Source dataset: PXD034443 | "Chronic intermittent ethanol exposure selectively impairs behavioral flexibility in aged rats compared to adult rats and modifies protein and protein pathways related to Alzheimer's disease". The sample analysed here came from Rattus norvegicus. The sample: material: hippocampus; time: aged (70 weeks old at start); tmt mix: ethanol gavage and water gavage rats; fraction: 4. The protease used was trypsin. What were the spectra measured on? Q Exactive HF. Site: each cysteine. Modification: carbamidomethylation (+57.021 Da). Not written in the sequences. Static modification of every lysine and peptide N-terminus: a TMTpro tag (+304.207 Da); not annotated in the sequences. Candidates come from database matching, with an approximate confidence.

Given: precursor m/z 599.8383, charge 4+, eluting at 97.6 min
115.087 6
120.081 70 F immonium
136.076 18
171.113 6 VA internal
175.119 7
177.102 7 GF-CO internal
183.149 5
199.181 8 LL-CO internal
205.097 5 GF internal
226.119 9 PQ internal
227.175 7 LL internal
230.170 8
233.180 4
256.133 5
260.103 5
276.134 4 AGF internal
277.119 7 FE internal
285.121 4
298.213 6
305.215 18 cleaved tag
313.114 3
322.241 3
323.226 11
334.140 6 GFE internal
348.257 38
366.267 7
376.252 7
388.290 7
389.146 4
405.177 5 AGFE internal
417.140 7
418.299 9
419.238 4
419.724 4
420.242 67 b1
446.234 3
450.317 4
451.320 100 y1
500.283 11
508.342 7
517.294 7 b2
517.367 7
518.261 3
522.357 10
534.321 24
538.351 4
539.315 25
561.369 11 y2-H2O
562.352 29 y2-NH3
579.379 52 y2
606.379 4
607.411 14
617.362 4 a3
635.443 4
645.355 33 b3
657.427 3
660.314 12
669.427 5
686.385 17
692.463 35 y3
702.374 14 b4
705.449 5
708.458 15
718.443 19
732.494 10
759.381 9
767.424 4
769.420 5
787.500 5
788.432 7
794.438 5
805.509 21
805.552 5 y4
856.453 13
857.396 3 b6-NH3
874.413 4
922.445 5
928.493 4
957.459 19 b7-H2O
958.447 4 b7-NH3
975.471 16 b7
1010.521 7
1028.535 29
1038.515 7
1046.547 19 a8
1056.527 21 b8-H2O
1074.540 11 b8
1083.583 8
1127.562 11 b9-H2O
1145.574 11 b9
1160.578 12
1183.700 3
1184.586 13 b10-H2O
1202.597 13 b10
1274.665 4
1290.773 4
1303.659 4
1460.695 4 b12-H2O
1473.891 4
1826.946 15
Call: DPQGN[Deamidated]GTVAGFELLLQK
Confidence: 0.95
Alternative assignments: none found
PTMs: deamidation on N5; Theoretical neutral mass: 2395.3244 Da; Error: -0.1 ppm; Explained intensity: 54%; Bond coverage: 12 of 16; Precursor neutral mass: 2395.324 Da